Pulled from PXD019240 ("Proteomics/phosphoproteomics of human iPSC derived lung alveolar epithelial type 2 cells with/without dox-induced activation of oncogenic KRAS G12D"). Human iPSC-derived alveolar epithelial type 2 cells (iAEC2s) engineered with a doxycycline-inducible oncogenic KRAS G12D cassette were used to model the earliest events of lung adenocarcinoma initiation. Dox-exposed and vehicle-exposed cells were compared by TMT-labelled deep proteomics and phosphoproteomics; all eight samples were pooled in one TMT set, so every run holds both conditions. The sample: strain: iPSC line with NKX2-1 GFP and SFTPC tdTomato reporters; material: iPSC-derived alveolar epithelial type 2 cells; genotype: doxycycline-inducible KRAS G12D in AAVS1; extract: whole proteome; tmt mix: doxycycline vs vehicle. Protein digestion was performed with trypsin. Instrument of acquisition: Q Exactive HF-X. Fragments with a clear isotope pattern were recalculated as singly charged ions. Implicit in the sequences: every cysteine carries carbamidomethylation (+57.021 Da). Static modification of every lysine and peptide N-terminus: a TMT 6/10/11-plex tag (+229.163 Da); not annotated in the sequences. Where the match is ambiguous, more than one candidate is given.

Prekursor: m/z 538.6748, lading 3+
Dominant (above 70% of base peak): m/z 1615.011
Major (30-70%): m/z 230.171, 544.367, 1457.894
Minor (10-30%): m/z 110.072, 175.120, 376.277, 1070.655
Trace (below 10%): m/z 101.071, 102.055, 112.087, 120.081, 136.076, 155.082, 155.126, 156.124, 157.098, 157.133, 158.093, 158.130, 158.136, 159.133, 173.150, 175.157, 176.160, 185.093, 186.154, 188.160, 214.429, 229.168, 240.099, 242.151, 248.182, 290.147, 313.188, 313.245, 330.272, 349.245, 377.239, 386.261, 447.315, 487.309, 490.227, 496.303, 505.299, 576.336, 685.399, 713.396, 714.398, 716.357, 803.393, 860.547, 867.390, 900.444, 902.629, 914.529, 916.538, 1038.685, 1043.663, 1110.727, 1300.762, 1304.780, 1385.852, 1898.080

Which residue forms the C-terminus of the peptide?
K, lysine.

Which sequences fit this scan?
FQAHKPAK
Certainty: 99%

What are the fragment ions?
101.071 = immonium Q, 110.072 = immonium H, 120.081 = immonium F, 230.171 = cleaved tag, 349.245 = a1, 376.277 = y1, 377.239 = b1, 447.315 = y2, 505.299 = b2, 544.367 = y3, 576.336 = b3, 685.399 = a4, 713.396 = b4, 1038.685 = y5, 1070.655 = b5

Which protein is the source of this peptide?
Leydig cell tumor 10 kDa protein homolog (C19orf53, Q9UNZ5), residues 8 to 15.

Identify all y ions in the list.
y1, y2, y3 and y5.